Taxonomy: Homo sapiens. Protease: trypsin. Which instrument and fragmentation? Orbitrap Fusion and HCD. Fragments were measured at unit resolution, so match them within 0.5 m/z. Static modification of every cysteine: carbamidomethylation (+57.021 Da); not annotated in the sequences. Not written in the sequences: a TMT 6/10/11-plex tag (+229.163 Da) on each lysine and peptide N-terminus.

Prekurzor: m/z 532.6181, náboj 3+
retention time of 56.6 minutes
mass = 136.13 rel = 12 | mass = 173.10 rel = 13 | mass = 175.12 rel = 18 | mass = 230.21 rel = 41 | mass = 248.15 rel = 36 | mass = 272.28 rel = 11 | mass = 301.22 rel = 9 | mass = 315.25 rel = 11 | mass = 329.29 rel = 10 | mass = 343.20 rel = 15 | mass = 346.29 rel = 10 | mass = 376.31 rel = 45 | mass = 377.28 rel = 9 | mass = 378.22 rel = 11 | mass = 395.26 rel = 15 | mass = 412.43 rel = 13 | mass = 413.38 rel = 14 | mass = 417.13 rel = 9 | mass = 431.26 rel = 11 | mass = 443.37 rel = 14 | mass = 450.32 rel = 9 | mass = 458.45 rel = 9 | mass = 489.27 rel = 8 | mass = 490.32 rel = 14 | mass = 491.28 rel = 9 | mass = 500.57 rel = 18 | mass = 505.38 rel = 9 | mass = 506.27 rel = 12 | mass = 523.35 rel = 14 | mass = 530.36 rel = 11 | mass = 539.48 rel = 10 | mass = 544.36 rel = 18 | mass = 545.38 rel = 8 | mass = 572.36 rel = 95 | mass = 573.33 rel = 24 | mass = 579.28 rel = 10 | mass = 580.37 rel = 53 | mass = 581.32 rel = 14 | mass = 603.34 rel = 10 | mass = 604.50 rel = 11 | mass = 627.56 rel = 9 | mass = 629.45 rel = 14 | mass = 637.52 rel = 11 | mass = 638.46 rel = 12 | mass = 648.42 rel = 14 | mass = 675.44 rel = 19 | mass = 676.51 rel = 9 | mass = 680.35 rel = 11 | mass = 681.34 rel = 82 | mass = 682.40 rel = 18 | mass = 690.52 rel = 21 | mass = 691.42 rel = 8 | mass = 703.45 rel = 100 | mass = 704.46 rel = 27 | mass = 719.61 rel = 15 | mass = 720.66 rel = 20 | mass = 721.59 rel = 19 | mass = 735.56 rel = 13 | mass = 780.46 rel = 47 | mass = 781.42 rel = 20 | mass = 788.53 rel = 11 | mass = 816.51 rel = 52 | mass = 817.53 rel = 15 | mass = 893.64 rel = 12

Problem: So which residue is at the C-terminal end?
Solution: R, that is, arginine.

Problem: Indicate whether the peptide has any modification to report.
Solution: No, none to report.

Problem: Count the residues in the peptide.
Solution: The peptide is 12 residues long.

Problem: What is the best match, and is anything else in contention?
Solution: VNEMIVTGQYGR - 99%

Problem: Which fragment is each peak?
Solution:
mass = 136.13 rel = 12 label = imm Y | mass = 173.10 rel = 13 label = unassigned | mass = 175.12 rel = 18 label = y1 | mass = 230.21 rel = 41 label = unassigned | mass = 248.15 rel = 36 label = unassigned | mass = 272.28 rel = 11 label = unassigned | mass = 301.22 rel = 9 label = unassigned | mass = 315.25 rel = 11 label = unassigned | mass = 329.29 rel = 10 label = b1 | mass = 343.20 rel = 15 label = unassigned | mass = 346.29 rel = 10 label = unassigned | mass = 376.31 rel = 45 label = unassigned | mass = 377.28 rel = 9 label = unassigned | mass = 378.22 rel = 11 label = y3-NH3 | mass = 395.26 rel = 15 label = y3 | mass = 412.43 rel = 13 label = unassigned | mass = 413.38 rel = 14 label = unassigned | mass = 417.13 rel = 9 label = unassigned | mass = 431.26 rel = 11 label = unassigned | mass = 443.37 rel = 14 label = b2 | mass = 450.32 rel = 9 label = unassigned | mass = 458.45 rel = 9 label = b6++ | mass = 489.27 rel = 8 label = unassigned | mass = 490.32 rel = 14 label = unassigned | mass = 491.28 rel = 9 label = unassigned | mass = 500.57 rel = 18 label = unassigned | mass = 505.38 rel = 9 label = unassigned | mass = 506.27 rel = 12 label = y4-NH3 | mass = 523.35 rel = 14 label = y4 | mass = 530.36 rel = 11 label = unassigned | mass = 539.48 rel = 10 label = unassigned | mass = 544.36 rel = 18 label = a3 | mass = 545.38 rel = 8 label = unassigned | mass = 572.36 rel = 95 label = b3 | mass = 573.33 rel = 24 label = b3 iso1 | mass = 579.28 rel = 10 label = unassigned | mass = 580.37 rel = 53 label = y5 | mass = 581.32 rel = 14 label = y5 iso1 | mass = 603.34 rel = 10 label = unassigned | mass = 604.50 rel = 11 label = unassigned | mass = 627.56 rel = 9 label = unassigned | mass = 629.45 rel = 14 label = unassigned | mass = 637.52 rel = 11 label = unassigned | mass = 638.46 rel = 12 label = unassigned | mass = 648.42 rel = 14 label = unassigned | mass = 675.44 rel = 19 label = a4 | mass = 676.51 rel = 9 label = unassigned | mass = 680.35 rel = 11 label = unassigned | mass = 681.34 rel = 82 label = y6 | mass = 682.40 rel = 18 label = y6 iso1 | mass = 690.52 rel = 21 label = unassigned | mass = 691.42 rel = 8 label = unassigned | mass = 703.45 rel = 100 label = b4 | mass = 704.46 rel = 27 label = b4 iso1 | mass = 719.61 rel = 15 label = unassigned | mass = 720.66 rel = 20 label = unassigned | mass = 721.59 rel = 19 label = unassigned | mass = 735.56 rel = 13 label = unassigned | mass = 780.46 rel = 47 label = y7 | mass = 781.42 rel = 20 label = y7 iso1 | mass = 788.53 rel = 11 label = a5 | mass = 816.51 rel = 52 label = b5 | mass = 817.53 rel = 15 label = b5 iso1 | mass = 893.64 rel = 12 label = unassigned

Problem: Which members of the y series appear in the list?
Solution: y1, y3, y4, y5, y6 and y7.

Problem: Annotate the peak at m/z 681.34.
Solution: The signal at m/z 681.34 is annotated y6: the last 6 residues (TGQYGR), charge 1+.